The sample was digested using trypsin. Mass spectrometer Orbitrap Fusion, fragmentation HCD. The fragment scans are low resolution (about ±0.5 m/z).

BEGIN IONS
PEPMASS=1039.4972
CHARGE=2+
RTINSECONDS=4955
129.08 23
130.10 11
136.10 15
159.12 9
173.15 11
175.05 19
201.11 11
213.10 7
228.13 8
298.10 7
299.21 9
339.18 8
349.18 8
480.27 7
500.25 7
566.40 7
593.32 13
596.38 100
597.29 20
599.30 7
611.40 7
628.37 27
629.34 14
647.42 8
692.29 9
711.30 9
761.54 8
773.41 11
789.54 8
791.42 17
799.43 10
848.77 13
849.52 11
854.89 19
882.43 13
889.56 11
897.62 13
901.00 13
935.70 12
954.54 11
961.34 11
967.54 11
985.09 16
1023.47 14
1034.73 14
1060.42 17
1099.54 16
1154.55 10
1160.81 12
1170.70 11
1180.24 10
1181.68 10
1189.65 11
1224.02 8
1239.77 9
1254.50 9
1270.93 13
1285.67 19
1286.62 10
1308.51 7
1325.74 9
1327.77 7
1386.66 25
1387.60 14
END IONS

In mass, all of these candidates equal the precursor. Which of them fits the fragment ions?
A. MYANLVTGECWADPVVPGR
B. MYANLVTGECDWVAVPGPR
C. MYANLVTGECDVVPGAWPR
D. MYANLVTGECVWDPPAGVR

MYANLVTGECVWDPPAGVR, labeled D. b and y ions matched to peaks: 8 for A, 9 for B, 8 for C and 12 for D.

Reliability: confident, 99%
Fragment ions: Imm-Y = 136.10 | Imm-W = 159.12 | y1 = 175.05 | b4 = 480.27 | b5 = 593.32 | y6 = 596.38 | y6 iso1 = 597.29 | b6 = 692.29 | y7 = 711.30 | y8 = 897.62 | y10 = 1099.54 | b11 = 1181.68 | y12 = 1285.67 | y12 iso1 = 1286.62 | y13 = 1386.66 | y13 iso1 = 1387.60